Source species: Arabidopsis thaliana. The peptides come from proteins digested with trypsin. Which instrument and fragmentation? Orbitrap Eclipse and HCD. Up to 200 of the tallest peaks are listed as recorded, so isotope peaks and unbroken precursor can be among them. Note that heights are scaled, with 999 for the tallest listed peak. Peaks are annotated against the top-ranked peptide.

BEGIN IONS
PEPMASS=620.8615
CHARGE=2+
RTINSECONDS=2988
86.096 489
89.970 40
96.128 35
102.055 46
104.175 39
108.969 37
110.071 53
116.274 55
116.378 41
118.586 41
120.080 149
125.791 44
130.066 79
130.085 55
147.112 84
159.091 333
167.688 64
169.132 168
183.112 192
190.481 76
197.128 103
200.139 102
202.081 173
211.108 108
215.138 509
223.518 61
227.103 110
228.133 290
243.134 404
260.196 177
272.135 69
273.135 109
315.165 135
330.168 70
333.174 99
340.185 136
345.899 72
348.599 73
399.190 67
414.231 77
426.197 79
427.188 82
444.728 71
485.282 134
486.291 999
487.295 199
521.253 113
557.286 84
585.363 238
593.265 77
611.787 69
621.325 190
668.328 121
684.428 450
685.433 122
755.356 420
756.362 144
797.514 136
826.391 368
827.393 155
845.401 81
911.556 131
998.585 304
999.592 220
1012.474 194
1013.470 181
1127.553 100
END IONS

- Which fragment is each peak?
  147.112 y1 +K; 260.196 y2 +I; 486.291 y4 +PE; 585.363 y5 +V; 684.428 y6 +V; 797.514 y7 +I; 911.556 y8 +N; 998.585 y9 +S; 243.134 b2 +LE; 330.168 b3 +S; 557.286 b5 +NI; 130.085 y1-NH3; 426.197 b4-H2O; 215.138 a2; 169.132 int. VP-CO; 197.128 int. VP; 202.081 int. SN; 227.103 int. PE; 315.165 int. SNI; 340.185 int. PEI; 414.231 int. SNIV; 86.096 imm L/I; 102.055 imm E; 487.295 y4 M+1; 685.433 y6 M+1; 999.592 y9 M+1

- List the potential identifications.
  LESNIVVPEIK
How sure: very high, 99%
Probable co-eluting peptide: LNWASFSTGEK [z=2] - 228.133 b2; 333.174 y3; 521.253 y5; 668.328 y6; 755.356 y7; 826.391 y8; 1012.474 y9